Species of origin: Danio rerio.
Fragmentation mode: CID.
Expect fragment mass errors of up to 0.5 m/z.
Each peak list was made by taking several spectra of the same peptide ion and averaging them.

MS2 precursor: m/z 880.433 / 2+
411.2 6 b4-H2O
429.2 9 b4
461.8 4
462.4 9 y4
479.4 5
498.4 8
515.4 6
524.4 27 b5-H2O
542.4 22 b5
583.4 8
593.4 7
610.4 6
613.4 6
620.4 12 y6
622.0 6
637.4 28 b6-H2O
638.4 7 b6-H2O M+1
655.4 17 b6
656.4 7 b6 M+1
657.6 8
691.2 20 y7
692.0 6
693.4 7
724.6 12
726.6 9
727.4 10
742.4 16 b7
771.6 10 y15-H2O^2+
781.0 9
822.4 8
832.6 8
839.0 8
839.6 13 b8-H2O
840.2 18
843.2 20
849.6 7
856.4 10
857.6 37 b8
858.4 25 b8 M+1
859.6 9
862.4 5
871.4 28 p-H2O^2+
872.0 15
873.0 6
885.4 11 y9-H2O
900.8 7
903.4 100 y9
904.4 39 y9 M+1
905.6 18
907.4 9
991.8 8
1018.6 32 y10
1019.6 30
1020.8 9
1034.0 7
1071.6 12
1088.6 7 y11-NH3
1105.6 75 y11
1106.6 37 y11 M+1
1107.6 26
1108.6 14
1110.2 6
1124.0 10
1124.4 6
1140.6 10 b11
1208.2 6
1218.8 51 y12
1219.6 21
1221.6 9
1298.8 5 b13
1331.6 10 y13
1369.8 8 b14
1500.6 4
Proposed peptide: SLLDIISDPDAGTAEDK
Probability correct: 0.99
Mods: none | Residues the ladder does not order: S1-D4, P9-D10, G12-T13, E15-K17